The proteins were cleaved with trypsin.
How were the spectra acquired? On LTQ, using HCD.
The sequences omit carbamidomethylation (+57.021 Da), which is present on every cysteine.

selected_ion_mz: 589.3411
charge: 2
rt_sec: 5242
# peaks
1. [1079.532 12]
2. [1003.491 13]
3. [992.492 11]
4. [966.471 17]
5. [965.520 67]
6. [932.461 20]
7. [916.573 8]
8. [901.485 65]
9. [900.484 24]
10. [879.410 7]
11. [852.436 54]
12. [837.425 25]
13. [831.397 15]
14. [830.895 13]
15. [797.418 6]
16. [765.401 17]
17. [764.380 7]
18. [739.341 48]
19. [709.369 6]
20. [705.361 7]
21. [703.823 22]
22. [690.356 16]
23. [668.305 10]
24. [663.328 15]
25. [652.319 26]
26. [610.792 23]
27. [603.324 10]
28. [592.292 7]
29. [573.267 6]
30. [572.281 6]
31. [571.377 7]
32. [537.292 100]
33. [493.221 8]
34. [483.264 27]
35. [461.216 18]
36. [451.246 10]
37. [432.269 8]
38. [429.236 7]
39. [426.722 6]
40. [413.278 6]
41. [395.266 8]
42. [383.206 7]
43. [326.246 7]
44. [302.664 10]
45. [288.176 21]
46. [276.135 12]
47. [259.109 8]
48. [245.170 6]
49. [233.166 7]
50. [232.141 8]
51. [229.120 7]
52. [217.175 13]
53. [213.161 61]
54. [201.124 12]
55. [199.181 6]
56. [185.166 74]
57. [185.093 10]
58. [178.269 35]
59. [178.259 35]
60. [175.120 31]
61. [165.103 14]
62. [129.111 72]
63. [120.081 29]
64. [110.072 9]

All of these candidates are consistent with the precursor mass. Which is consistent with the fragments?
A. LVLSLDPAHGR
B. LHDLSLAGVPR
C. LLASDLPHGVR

Best fit: A
The counts of b and y ions that match are 13 for A, 1 for B and 1 for C.

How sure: almost certain
Identified fragments: H immonium (110.07), y1 (175.12), a2 (185.17), b2 (213.16), y2 (232.14), b3 (326.25), y7^2 (383.21), b4-H2O (395.27), b4 (413.28), y8^2 (426.72), internal-LSLD (429.24), y9^2 (483.26), y5 (537.29), y6 (652.32), y7 (765.40), y8 (852.44), y9 (965.52)